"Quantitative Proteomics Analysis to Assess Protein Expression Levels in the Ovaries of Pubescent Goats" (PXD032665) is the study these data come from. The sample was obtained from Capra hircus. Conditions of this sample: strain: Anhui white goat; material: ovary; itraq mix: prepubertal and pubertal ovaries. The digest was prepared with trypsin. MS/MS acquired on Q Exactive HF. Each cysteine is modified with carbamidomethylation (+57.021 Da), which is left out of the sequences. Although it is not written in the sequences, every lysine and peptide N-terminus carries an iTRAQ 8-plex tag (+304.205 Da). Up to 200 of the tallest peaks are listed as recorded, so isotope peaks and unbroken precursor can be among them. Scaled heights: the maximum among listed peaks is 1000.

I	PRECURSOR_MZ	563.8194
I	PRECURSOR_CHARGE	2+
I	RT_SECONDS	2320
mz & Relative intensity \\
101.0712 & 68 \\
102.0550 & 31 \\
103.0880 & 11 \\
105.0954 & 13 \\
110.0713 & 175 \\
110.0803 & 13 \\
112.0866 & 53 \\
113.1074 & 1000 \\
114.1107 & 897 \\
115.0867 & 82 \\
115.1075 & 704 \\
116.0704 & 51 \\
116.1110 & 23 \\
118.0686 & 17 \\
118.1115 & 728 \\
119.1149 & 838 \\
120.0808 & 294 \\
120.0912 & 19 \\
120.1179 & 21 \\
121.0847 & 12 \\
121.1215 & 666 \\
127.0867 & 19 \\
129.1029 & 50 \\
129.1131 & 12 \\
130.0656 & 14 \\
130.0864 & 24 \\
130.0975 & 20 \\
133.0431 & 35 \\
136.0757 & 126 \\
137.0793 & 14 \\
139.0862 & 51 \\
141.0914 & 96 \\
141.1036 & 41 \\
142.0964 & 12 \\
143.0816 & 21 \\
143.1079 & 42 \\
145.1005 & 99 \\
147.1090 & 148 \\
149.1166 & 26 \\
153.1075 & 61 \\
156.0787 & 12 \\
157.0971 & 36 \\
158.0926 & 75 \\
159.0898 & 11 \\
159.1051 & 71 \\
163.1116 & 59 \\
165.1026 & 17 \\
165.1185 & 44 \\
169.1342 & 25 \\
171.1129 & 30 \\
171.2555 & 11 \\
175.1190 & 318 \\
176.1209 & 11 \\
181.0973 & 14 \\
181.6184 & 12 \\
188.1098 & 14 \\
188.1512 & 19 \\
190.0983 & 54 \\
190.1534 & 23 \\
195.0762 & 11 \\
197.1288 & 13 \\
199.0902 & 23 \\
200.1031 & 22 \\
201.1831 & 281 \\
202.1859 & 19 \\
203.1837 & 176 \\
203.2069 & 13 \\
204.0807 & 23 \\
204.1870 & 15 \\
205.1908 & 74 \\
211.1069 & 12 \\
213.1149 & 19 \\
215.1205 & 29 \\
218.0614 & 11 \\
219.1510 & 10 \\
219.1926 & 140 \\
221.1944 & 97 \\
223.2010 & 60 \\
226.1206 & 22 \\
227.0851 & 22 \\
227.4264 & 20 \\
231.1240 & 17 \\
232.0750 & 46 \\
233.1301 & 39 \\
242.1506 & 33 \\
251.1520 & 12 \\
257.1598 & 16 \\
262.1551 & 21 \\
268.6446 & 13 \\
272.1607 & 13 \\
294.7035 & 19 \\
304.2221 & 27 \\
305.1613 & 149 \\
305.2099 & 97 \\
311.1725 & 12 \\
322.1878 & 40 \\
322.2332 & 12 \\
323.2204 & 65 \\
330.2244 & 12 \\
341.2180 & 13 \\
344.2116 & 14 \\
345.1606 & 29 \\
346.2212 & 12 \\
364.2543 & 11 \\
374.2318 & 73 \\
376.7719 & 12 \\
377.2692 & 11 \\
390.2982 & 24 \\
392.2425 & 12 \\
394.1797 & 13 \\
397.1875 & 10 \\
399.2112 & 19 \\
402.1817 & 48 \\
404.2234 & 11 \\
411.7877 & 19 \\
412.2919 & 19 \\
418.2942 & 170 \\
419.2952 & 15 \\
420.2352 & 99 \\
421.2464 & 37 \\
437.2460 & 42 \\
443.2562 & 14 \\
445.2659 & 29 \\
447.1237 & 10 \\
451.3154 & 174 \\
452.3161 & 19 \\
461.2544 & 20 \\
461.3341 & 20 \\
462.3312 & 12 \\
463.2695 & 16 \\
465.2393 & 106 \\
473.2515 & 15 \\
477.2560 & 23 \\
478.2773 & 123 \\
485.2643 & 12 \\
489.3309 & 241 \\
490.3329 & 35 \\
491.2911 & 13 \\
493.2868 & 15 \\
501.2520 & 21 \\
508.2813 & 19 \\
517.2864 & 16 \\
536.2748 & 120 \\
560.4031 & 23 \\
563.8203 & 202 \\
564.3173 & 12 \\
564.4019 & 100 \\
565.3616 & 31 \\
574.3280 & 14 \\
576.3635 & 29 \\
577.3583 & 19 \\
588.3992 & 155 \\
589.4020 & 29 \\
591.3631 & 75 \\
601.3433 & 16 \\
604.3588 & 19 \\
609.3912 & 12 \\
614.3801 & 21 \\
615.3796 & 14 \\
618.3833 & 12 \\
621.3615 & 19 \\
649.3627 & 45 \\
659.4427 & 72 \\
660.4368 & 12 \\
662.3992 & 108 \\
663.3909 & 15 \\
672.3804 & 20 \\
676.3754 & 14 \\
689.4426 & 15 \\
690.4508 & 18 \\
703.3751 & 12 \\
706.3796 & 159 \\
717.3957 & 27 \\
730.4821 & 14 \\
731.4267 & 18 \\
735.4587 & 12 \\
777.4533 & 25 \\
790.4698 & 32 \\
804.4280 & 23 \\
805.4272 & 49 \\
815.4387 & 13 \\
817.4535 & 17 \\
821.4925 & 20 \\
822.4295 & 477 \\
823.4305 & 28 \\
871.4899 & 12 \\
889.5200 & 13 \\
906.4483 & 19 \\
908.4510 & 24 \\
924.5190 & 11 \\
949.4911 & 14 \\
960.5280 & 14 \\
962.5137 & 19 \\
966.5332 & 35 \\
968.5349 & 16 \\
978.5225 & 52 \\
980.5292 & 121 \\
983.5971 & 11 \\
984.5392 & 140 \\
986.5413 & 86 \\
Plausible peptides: {"CALGVFR": "confident, 98%"}
Modifications: only the fixed ones
Molecular formula: C43[13C]7H83N14[15N]O12S
Calculated mass: 1125.6272 Da
Precursor mass error: -2.6 ppm
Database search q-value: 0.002
From protein: 26S proteasome non-ATPase regulatory subunit 2 (PSMD2, A0A8C2PKU2)
Position in protein: 368-374
Organism: Capra hircus
Order not shown by the fragments: none
Matched peaks:
113.1074 tag reporter
114.1107 tag reporter
119.1149 tag reporter
118.1115 tag reporter
115.1075 tag reporter
121.1215 tag reporter
175.1190 y1
563.8203 precursor²⁺
706.3796 b4
305.1613 y2-NH3
478.2773 y4
536.2748 b2
662.3992 y6
465.2393 b1
305.2099 whole tag
591.3631 y5
158.0926 y1-NH3
112.0866 R-NH3 immonium
649.3627 b3
437.2460 a1
322.1878 y2
133.0431 C(cam) immonium
242.1506 internal ALG
116.1110 tag reporter
120.1179 tag reporter
461.2544 y4-NH3
621.3615 a3
508.2813 a2
574.3280 y5-NH3
341.2180 internal ALGV
564.3173 precursor²⁺ M+1
129.1131 R immonium
176.1209 y1 M+1
404.2234 y3-NH3